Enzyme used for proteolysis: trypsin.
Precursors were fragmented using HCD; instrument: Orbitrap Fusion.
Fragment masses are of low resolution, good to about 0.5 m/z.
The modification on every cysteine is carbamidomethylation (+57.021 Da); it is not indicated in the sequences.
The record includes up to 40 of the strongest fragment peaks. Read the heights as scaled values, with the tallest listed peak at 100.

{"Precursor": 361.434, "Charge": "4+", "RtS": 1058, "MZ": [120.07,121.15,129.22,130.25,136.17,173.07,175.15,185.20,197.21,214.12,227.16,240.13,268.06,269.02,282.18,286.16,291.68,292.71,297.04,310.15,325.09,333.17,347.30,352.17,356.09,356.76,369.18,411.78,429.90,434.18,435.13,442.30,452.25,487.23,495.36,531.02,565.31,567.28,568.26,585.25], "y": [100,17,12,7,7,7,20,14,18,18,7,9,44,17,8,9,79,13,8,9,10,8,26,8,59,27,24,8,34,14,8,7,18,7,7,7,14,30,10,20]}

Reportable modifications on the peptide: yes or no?
No modifications to list.

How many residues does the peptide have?
12 residues long.

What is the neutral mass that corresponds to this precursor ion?
1441.707 Da, which is the difference m/z − 1.00728 multiplied by 4.

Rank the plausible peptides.
ERPSDFEGRPPR
Conf.: 99%

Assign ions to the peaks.
175.15 y1+, 369.18 y3+, 185.20 y3++, 291.68 y5++, 356.09 y6++, 429.90 y7++, 487.23 y8++, 531.02 y9++, 286.16 b2+, 585.25 b5+, 352.17 y3-NH3+, 565.31 y5-NH3+, 268.06 b2-H2O+, 452.25 b4-H2O+, 567.28 b5-H2O+, 442.30 a4+, 120.07 imm. F

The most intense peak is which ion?
The peak at m/z 120.07 is imm. F: the immonium ion of phenylalanine.